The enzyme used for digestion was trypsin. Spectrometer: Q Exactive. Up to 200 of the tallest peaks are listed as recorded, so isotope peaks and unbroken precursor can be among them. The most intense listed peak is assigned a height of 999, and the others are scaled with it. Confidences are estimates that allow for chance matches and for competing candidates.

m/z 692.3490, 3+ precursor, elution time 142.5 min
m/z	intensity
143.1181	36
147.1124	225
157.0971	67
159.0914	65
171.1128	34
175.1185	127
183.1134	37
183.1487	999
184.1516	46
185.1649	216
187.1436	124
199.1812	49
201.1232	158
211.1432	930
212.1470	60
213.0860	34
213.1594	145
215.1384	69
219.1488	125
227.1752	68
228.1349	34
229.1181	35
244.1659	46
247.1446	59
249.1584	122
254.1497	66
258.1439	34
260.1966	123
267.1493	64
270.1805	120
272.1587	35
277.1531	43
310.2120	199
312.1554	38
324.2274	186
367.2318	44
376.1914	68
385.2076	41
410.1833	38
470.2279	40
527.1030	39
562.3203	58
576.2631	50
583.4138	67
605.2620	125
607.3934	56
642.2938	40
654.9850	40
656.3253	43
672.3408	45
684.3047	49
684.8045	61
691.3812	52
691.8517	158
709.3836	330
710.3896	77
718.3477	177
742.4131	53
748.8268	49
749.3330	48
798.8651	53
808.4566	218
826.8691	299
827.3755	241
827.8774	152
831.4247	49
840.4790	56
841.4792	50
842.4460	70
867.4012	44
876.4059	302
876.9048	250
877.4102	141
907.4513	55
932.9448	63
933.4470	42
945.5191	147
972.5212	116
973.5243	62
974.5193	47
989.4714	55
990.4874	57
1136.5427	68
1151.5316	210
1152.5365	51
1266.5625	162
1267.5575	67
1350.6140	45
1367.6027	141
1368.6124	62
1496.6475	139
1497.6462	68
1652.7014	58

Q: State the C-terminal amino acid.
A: K = lysine.

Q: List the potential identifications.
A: IPIVGVETN(+0.98)GC(+45.99)HVFNTSLK (99%)

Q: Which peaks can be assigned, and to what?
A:
* 147.1124 = y1
* 157.0971 = internal-VG
* 183.1134 = internal-SL-H2O
* 183.1487 = a2
* 184.1516 = a2 isotope
* 185.1649 = internal-IV-CO
* 201.1232 = internal-SL
* 211.1432 = b2
* 212.1470 = b2 isotope
* 213.1594 = internal-IV
* 219.1488 = internal-VF-CO
* 229.1181 = internal-VE
* 247.1446 = internal-VF
* 260.1966 = y2
* 270.1805 = internal-IVG
* 310.2120 = internal-PIV
* 324.2274 = b3
* 367.2318 = internal-PIVG
* 385.2076 = internal-VGVE
* 562.3203 = y5
* 576.2631 = y10^2
* 684.3047 = y12^2
* 684.8045 = y12^2 isotope
* 709.3836 = y6
* 710.3896 = y6 isotope
* 748.8268 = y13^2
* 749.3330 = y13^2 isotope
* 808.4566 = y7
* 826.8691 = y15^2
* 827.3755 = y15^2 isotope
* 827.8774 = y15^2 2nd isotope
* 867.4012 = y16-H2O^2
* 876.4059 = y16^2
* 876.9048 = y16^2 isotope
* 877.4102 = y16^2 2nd isotope
* 932.9448 = y17^2
* 933.4470 = y17^2 isotope
* 945.5191 = y8
* 1151.5316 = y10
* 1152.5365 = y10 isotope
* 1266.5625 = y11
* 1267.5575 = y11 isotope
* 1367.6027 = y12
* 1368.6124 = y12 isotope
* 1496.6475 = y13
* 1497.6462 = y13 isotope

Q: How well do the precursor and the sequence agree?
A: Expected m/z 692.3482; deviation +1.2 ppm.

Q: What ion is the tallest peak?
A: It is a2 at m/z 183.1487: the first 2 residues (IP), charge 1+, minus CO.